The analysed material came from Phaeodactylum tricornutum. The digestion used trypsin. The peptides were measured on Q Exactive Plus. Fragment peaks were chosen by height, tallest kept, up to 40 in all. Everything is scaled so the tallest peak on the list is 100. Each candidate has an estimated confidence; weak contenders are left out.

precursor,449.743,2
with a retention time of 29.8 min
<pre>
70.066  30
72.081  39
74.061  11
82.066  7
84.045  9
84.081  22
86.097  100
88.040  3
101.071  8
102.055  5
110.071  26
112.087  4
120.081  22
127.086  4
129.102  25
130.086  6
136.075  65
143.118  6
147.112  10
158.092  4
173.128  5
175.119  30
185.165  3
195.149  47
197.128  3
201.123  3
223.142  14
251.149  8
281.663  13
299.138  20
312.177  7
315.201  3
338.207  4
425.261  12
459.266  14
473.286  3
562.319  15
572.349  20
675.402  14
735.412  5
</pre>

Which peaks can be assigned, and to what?
y1 +R: 175.119
y4 +GVQ: 459.266
y5 +L: 572.349
y6 +Y: 735.412
y1-NH3: 158.092
a2: 299.138
imm V: 72.081
imm Q-NH3: 84.045
imm L/I: 86.097
imm Q: 101.071
imm R-NH3: 112.087
imm Y: 136.075

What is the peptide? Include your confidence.
1. YYLGVQR (secure)